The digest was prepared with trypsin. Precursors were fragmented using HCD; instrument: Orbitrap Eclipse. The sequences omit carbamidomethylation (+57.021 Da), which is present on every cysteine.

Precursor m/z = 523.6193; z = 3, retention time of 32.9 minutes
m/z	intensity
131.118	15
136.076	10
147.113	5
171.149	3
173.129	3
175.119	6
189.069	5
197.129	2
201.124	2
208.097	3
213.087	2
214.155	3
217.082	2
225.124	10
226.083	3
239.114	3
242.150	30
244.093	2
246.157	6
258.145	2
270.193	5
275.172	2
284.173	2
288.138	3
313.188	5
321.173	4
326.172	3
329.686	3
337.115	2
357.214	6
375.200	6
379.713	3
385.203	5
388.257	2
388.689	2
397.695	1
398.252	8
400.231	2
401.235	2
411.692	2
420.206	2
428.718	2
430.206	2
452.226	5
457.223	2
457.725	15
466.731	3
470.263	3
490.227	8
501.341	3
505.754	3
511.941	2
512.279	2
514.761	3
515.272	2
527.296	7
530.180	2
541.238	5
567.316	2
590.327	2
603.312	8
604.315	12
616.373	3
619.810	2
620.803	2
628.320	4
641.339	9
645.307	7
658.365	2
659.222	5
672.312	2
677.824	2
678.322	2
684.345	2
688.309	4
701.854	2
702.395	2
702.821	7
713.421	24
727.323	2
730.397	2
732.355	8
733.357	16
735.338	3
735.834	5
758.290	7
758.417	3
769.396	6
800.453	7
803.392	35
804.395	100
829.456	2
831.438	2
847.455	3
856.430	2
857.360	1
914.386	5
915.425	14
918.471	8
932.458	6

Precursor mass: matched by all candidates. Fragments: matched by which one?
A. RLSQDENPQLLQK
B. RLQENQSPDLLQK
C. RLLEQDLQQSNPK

Choose B, RLQENQSPDLLQK.

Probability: 0.99
Annotation:
y(1) 147.113
y(2)-NH3 258.145
b(2) 270.193
y(2) 275.172
b(5)++ 321.173
y(6)++ 357.214
b(6)++ 385.203
y(3) 388.257
b(3) 398.252
b(7)-NH3++ 420.206
b(7)++ 428.718
y(4) 501.341
b(4) 527.296
y(5) 616.373
b(5) 641.339
y(6) 713.421
b(6) 769.396
y(7) 800.453
b(7) 856.430
Looks chimeric with: LQAELDEAR/2 at m/z 522.77, with y(1) 175.119, b(2) 242.150, y(2) 246.157, b(3) 313.188, y(3) 375.200, y(4) 490.227, y(5) 603.312, y(6) 732.355, y(7) 803.392